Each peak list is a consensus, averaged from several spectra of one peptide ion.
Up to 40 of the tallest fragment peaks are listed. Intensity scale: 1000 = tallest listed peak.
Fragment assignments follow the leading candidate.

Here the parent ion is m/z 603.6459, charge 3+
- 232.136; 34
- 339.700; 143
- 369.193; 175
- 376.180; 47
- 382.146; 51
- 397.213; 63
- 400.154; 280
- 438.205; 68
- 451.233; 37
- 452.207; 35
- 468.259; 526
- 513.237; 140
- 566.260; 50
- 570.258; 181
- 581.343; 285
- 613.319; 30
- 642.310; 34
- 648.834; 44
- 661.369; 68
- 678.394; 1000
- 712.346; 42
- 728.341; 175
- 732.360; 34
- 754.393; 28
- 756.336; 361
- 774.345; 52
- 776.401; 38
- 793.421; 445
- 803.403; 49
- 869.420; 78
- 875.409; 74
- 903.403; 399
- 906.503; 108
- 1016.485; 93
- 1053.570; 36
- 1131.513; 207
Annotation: 232.14 = y2+ | 369.19 = y3+ | 468.26 = y4+ | 581.34 = y5+ | 678.39 = y6+ | 339.70 = y6++ | 793.42 = y7+ | 397.21 = y7++ | 906.50 = y8+ | 1053.57 = y9+ | 648.83 = y11++ | 400.15 = b3+ | 513.24 = b4+ | 570.26 = b5+ | 756.34 = b6+ | 903.40 = b7+ | 452.21 = b7++ | 1016.49 = b8+ | 1131.51 = b9+ | 566.26 = b9++ | 451.23 = y4-NH3+ | 661.37 = y6-NH3+ | 776.40 = y7-NH3+ | 382.15 = b3-H2O+ | 728.34 = a6+ | 875.41 = a7+ | 376.18 = internal FLD
Assignment: DFHLGWFLDPIVHGR (confidence 99%)
Matched intensity: 92%
Backbone bonds with an ion: 11 of 14
Residues whose order the peaks leave open: D1-H3, G14-R15

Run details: This one is from Zea mays. Fragmentation was carried out by CID.